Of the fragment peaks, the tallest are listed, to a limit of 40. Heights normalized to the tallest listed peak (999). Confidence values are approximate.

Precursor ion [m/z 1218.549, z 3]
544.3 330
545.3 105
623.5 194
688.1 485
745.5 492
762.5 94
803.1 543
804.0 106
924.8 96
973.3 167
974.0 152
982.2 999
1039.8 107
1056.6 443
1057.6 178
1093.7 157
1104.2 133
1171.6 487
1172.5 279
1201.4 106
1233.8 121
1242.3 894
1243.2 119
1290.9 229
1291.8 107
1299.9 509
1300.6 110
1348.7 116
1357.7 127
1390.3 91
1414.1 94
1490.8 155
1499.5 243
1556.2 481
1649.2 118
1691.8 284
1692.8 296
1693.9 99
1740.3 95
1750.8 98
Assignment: [+229.1629]-QADIGNLDDFEEDNEDDDENRVNQEEK[+229.1629] (prob. 99%)
PTMs: a TMT 6/10/11-plex tag on the N-terminus and a TMT 6/10/11-plex tag on K27 | Molecular formula: C143[13C]8H231N39[15N]2O64 | Calculated mass: 3652.6291 Da | Matched intensity: 79% | Bond coverage: 13 of 26
Peak annotations: 544.3 -> b3 | 545.3 -> b3 M+1 | 623.5 -> y8 2+ | 688.1 -> y9 2+ | 745.5 -> y10 2+ or y4-NH3 | 762.5 -> y4 | 803.1 -> y11 2+ | 982.2 -> y14 2+ | 1039.8 -> y15 2+ | 1056.6 -> b8 | 1057.6 -> b8 M+1 | 1104.2 -> y16 2+ | 1171.6 -> b9 | 1172.5 -> b9 M+1 | 1242.3 -> y18 2+ | 1299.9 -> y19 2+ | 1300.6 -> b10-H2O | 1414.1 -> y21 2+ | 1499.5 -> y23 2+ | 1556.2 -> y24 2+ | 1649.2 -> y26 2+ | 1691.8 -> b13 | 1692.8 -> b13 M+1

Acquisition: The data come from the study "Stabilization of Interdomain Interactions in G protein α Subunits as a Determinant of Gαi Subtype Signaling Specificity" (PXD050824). Sample species: Homo sapiens. The protease used was trypsin. Measured on Orbitrap Fusion (CID). The fragment scans are low resolution (about ±0.5 m/z).